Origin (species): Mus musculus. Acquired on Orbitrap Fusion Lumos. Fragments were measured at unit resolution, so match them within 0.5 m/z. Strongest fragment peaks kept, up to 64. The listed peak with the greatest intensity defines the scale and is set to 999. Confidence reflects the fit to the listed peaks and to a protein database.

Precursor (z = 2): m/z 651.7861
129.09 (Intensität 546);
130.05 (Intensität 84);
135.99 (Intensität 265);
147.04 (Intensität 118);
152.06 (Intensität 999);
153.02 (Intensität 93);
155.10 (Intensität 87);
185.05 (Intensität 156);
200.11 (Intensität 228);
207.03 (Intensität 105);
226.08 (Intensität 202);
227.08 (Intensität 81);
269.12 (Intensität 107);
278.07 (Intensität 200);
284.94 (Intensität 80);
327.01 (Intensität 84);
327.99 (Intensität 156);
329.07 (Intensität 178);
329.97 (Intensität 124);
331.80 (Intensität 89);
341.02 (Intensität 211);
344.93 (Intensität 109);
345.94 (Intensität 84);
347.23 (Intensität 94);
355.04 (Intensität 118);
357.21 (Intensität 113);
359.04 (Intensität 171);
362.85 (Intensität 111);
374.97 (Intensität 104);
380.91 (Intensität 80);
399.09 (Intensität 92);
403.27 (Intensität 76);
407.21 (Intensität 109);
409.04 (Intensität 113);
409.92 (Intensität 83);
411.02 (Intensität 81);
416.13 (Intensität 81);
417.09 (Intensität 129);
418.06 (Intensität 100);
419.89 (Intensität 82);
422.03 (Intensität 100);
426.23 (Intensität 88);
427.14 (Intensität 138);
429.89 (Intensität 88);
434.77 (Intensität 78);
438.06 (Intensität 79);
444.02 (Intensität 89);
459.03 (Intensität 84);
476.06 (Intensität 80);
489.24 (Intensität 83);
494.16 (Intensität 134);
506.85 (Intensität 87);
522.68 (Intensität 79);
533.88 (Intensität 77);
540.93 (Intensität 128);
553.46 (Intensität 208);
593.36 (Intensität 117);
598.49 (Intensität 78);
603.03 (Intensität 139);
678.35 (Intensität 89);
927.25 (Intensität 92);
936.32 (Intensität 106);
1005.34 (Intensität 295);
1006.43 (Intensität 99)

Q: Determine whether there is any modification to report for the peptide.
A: Yes, this peptide carries phosphorylation on S3.

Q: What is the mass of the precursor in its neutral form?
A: A neutral mass of 1301.558 Da follows from (m/z − 1.00728) × 2.

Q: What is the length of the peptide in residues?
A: Length: 11 residues.

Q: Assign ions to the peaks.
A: 147.04 is y1 +K | 278.07 is y2 +M | 407.21 is y3 +E | 494.16 is y4 +S | 678.35 is y6 +AL | 936.32 is y8 +EE | 200.11 is b2 +AK | 129.09 is y1-H2O | 1005.34 is y9-H3PO4 | 269.12 is b3-H3PO4 | 598.49 is b6-H3PO4 | 927.25 is b9-H3PO4 | 603.03 is p-H3PO4++ | 1006.43 is y9-H3PO4 iso1

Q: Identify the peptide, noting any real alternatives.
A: AKS[+79.9663]EEALSEMK
Probability correct: 0.98
Close rivals: -

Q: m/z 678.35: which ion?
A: The ion at m/z 678.35 is y6, corresponding to the last 6 residues (ALSEMK), charge 1+.